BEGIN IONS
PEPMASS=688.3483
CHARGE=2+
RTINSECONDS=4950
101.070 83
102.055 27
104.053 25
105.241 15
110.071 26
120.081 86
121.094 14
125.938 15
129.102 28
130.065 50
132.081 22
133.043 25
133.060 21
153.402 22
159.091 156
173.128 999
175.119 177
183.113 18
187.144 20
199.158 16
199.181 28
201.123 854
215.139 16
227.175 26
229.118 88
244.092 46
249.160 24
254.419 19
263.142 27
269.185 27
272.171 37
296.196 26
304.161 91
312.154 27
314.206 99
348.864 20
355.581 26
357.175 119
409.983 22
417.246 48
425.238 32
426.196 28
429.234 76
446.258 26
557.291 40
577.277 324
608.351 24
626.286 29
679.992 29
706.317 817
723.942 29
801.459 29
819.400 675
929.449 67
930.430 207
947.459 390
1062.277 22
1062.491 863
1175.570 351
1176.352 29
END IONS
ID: SLLDQIEC(cam)LER - 99%
Mods: carbamidomethylation on C8
Calculated monoisotopic mass: 1374.6813 Da
Error: +0.5 ppm
Share of listed intensity explained: 86%
Bond coverage: 9 of 10
Species: Drosophila melanogaster
Observed mass: 1374.682 Da
Residues the ladder does not order: S1-L2
Identified fragments: 101.070 immonium Q, 102.055 immonium E, 133.043 immonium C(cam), 173.128 a2, 175.119 y1, 183.113 b2-H2O, 199.181 int(LL-CO), 201.123 b2, 227.175 int(LL), 229.118 int(LD), 244.092 int(DQ), 296.196 b3-H2O, 304.161 y2, 314.206 b3, 357.175 int(LDQ), 417.246 y3, 429.234 b4, 557.291 b5, 577.277 y4, 706.317 y5, 819.400 y6, 929.449 y7-H2O, 930.430 y7-NH3, 947.459 y7, 1062.491 y8, 1175.570 y9

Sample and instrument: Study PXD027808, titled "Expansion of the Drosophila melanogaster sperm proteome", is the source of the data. The biological material was derived from Drosophila melanogaster. The sample: strain: w1118; material: sperm from seminal vesicles; time: 7 days old; medium: cornmeal medium. The digestion used trypsin. MS instrument: Q Exactive.